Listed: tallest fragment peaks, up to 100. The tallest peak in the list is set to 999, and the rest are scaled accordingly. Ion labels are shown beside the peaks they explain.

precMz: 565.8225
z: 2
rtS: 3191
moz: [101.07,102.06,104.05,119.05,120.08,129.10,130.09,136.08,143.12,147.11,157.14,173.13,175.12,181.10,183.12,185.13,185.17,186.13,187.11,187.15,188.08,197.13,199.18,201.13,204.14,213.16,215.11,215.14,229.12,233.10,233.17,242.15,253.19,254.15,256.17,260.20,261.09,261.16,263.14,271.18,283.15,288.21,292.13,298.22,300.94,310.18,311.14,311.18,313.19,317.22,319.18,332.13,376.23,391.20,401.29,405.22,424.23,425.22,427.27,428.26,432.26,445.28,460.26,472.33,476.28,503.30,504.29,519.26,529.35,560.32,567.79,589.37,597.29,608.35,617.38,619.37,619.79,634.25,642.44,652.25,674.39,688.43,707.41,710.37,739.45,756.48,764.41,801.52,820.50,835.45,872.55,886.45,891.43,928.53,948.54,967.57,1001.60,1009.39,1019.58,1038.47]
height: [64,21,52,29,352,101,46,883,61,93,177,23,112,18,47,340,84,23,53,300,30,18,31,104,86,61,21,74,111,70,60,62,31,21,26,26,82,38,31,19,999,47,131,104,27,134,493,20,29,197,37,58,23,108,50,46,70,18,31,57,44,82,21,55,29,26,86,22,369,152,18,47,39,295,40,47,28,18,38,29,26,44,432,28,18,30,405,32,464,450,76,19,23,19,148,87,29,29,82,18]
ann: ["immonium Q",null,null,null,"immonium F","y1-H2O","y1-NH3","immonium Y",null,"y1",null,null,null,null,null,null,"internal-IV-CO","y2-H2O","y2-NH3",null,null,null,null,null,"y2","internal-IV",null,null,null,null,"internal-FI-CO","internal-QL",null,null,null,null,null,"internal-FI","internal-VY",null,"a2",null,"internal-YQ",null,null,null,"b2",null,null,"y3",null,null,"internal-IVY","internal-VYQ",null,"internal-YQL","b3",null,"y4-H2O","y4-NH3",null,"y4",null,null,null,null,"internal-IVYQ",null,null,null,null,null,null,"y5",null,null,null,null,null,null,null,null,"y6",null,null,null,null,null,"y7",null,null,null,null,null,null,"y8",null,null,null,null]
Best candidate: YFIVYQLGK
ID confidence: 99%
Also possible: none
Calculated mass: 1129.6172 Da
Error: +11.7 ppm
Bonds covered: 8 of 8
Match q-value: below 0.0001
Protein match: Ribonuclease P protein component (rnpA, A0AB35FYM7)
Location: 27-35
Taxon: Leuconostoc gelidum
Neutral mass: 1129.630 Da
Residues whose order the peaks leave open: none

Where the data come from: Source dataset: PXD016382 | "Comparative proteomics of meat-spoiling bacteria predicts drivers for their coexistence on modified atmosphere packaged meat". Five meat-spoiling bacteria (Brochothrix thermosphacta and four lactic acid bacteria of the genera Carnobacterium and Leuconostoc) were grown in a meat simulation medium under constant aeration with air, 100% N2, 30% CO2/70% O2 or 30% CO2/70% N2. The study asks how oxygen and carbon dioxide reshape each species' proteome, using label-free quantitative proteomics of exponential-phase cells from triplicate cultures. Conditions of this sample: material: bacterial cells; medium: meat simulation medium; time: exponential growth phase. Enzyme used for proteolysis: trypsin. Fragmentation by HCD; spectra measured on Q Exactive HF-X.